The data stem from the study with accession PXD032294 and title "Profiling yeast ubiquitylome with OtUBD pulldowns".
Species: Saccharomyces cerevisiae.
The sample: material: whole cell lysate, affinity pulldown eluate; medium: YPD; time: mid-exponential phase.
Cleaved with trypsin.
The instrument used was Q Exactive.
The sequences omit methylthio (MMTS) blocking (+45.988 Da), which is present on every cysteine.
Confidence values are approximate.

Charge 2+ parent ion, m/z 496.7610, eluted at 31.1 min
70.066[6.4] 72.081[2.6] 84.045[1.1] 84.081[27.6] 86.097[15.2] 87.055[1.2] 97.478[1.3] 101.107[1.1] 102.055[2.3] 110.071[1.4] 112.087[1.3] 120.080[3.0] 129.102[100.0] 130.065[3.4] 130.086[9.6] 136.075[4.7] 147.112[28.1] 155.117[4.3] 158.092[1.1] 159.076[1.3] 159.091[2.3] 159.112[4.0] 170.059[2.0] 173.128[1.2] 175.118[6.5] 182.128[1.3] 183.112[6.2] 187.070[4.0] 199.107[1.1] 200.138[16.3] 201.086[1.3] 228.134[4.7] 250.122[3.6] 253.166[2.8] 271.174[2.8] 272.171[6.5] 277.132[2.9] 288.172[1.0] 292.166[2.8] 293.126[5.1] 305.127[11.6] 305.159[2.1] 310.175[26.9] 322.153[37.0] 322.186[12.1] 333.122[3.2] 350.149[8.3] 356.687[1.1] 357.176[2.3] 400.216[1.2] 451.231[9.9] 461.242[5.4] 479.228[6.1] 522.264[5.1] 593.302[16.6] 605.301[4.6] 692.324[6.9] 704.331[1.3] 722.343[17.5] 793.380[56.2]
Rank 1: AKAEAAEFR, 99%
Modifications: none; Elemental formula: C43H69N13O14; Calculated mass: 991.5087 Da; Intensity explained: 38%; Protein: Proteasome subunit alpha type-1 (SCL1, P21243); Species: Saccharomyces cerevisiae; Order not fixed by the main ion series: none
Fragment assignments: y(7) 793.38, immonium K-NH3 84.08, y(6) 722.34, y(5) 593.30, b(2) 200.14, y(2) 322.19, y(3) 451.23, y(1) 175.12, b(2)-NH3 183.11, y(8)^2+ 461.24, y(4) 522.26, immonium F 120.08, b(3) 271.17, b(3)-H2O 253.17, immonium E 102.06, y(2)-NH3 305.16, immonium R-NH3 112.09, y(6)-H2O 704.33, b(2)-H2O 182.13, b(4) 400.22, immonium K 101.11, y(1)-NH3 158.09, immonium E-H2O 84.05